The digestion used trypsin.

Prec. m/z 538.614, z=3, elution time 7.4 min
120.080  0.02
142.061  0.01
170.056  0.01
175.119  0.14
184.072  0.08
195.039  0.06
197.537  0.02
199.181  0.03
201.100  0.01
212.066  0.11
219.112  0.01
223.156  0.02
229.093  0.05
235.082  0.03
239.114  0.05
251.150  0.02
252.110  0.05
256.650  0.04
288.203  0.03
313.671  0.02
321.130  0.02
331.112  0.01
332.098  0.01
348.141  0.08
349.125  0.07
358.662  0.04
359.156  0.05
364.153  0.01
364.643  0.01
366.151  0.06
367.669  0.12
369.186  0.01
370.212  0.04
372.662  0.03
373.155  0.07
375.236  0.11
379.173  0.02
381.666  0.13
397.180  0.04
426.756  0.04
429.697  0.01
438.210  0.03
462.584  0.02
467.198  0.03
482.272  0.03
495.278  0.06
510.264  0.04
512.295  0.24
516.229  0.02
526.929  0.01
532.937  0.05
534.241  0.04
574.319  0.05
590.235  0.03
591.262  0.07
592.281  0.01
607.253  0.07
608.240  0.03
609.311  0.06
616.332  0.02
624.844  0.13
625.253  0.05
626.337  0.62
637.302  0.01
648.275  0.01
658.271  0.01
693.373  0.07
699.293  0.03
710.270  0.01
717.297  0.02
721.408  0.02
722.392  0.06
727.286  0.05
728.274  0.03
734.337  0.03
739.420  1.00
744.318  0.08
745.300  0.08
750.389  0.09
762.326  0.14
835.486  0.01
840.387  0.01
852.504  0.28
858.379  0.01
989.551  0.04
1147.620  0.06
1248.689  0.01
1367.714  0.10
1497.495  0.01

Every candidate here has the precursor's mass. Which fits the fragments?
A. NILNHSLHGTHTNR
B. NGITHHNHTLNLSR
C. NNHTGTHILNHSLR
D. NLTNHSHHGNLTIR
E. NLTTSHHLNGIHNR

NNHTGTHILNHSLR, candidate C. Matching the b and y ions to the spectrum gives 3 for A, 3 for B, 25 for C, 3 for D and 2 for E.

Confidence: very strong, 99%
Labelled peaks:
ion	m/z
y1	175.119
y2	288.203
y3	375.236
y4	512.295
y4²⁺	256.650
y5	626.337
y5²⁺	313.671
y6	739.420
y6²⁺	370.212
y7	852.504
y7²⁺	426.756
y8	989.551
y8²⁺	495.278
y10	1147.620
y10²⁺	574.319
y11	1248.689
y11²⁺	624.844
y12²⁺	693.373
y12³⁺	462.584
y13²⁺	750.389
b2	229.093
b3	366.151
b4	467.198
b7	762.326
b7²⁺	381.666
b8²⁺	438.210
y5-NH3	609.311
y6-H2O	721.408
y6-NH3	722.392
y7-NH3	835.486
y11-NH3²⁺	616.332
y12-H2O	1367.714
b2-NH3	212.066
b3-H2O	348.141
b3-NH3	349.125
b6-H2O	607.253
b6-NH3	608.240
b7-H2O	744.318
b7-NH3	745.300
b7-H2O²⁺	372.662
b7-NH3²⁺	373.155
b8-NH3	858.379
b8-NH3²⁺	429.697
a2	201.100
a7	734.337
precursor-NH3³⁺	532.937
internal-HI-CO	223.156
internal-HT	239.114
internal-HI	251.150
internal-NH	252.110
internal-HTGT	397.180